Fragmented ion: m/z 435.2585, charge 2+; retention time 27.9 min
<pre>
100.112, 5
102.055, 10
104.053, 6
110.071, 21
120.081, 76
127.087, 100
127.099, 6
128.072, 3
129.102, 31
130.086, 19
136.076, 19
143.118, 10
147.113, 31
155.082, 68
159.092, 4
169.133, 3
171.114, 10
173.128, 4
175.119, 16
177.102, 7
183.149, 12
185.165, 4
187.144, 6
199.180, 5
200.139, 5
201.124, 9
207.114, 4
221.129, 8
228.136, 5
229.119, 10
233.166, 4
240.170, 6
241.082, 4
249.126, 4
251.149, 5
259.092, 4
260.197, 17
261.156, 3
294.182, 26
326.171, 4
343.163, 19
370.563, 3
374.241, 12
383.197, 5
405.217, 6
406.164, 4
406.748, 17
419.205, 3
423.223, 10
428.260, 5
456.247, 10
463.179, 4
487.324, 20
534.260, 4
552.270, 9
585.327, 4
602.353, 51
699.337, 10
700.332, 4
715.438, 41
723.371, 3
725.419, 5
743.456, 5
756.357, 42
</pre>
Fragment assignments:
a2 127.087
y1-H2O 129.102
y1-NH3 130.086
y1 147.113
b2 155.082
internal LN-CO 200.139
internal ID-CO 201.124
internal LN 228.136
internal ID 229.119
a3 240.170
y2 260.197
internal PID 326.171
internal DLN 343.163
y3 374.241
b4 383.197
y7++ 406.748
internal IDLN 456.247
y4 487.324
y5-NH3 585.327
y5 602.353
y6 715.438
First choice: GPIDLNLK - very strong
Modifications: none; Theoretical neutral mass: 868.5018 Da; Mass error: +0.7 ppm; Matched intensity: 54%; Cleavages seen: 7 of 7; Residues the ladder does not order: none

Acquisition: The sample: organism: Plasmodium falciparum; strain: NF54; extract: streptavidin pull-down of biotinylated proteins; method: nanoLC-MS/MS Orbitrap Exploris 480 DDA positive mode. Cleavage enzyme: trypsin. Fragmentation | HCD.